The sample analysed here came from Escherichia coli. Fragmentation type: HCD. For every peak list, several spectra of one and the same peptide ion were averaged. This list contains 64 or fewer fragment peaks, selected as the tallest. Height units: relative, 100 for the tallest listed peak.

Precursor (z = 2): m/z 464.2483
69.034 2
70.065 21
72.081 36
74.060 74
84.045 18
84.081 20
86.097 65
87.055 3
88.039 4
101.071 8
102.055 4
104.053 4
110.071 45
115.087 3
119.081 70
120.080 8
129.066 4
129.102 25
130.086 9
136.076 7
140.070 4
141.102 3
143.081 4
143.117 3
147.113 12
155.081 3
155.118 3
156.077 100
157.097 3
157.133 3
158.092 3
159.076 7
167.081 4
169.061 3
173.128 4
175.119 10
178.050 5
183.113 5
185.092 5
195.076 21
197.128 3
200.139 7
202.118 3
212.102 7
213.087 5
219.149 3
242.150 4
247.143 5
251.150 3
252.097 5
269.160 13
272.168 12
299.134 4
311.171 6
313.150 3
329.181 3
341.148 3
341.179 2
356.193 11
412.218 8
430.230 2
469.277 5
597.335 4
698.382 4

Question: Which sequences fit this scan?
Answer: TQTGALSIH, probability 0.99

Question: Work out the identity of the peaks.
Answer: a_1 = 74.060, immonium Q-NH3 = 84.045, immonium L/I = 86.097, immonium Q = 101.071, immonium H = 110.071, int. GA = 129.066, y_1 = 156.077, int. TG = 159.076, a_2 = 202.118, b_2-H2O = 212.102, b_2-NH3 = 213.087, int. GAL = 242.150, y_2-H2O = 251.150, y_2 = 269.160, b_3-H2O = 313.150, int. GALS = 329.181, y_3 = 356.193, y_4 = 469.277, y_6 = 597.335, y_7 = 698.382

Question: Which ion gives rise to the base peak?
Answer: The peak at m/z 156.077 is y_1: the last residue (H), charge 1+.

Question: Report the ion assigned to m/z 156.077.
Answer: m/z: 156.077 | Ion: y_1 | Description: the last residue (H), charge 1+

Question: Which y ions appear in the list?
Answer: y1, y2, y3, y4, y6 and y7.